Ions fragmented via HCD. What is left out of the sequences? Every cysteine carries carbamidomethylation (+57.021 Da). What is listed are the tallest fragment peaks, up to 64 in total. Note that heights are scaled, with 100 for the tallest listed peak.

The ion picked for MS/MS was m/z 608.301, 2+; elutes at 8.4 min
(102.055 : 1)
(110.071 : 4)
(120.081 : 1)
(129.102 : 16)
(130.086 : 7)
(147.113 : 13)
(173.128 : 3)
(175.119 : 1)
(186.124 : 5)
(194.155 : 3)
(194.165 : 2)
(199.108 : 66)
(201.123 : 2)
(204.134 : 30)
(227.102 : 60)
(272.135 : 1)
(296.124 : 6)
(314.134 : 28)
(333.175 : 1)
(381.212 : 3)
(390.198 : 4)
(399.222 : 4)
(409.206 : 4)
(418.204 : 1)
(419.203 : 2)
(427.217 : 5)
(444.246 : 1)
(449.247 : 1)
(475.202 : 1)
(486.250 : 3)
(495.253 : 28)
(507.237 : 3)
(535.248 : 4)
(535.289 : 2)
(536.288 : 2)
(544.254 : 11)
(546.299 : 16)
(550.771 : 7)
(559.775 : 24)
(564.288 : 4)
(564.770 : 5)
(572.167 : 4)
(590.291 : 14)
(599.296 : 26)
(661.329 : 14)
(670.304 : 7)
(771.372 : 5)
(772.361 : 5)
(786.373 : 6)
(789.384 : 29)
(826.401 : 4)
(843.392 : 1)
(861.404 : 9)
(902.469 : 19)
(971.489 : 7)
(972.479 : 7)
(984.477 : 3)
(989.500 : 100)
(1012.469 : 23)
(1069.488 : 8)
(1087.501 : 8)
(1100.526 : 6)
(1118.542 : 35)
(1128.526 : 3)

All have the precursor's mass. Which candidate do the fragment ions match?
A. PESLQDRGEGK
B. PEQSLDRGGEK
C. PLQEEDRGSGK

The answer is PESLQDRGEGK, option A. b and y ions matched: 20 for A, 14 for B and 7 for C.

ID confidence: 0.99
Interpreted peaks: 147.11 y1, 204.13 y2, 333.18 y3, 390.20 y4, 546.30 y5, 661.33 y6, 789.38 y7, 902.47 y8, 989.50 y9, 495.25 y9^2+, 1118.54 y10, 559.78 y10^2+, 227.10 b2, 314.13 b3, 427.22 b4, 670.30 b6, 826.40 b7, 1012.47 b9, 1069.49 b10, 535.25 b10^2+, 129.10 y1-H2O, 130.09 y1-NH3, 186.12 y2-H2O, 771.37 y7-H2O, 772.36 y7-NH3, 971.49 y9-H2O, 972.48 y9-NH3, 486.25 y9-H2O^2+, 1100.53 y10-H2O, 550.77 y10-H2O^2+, 296.12 b3-H2O, 409.21 b4-H2O, 199.11 a2, 399.22 a4, 984.48 a9, 599.30 parent-H2O^2+, 173.13 internal-SL-CO, 201.12 internal-SL, 272.14 internal-DR, 102.06 E immonium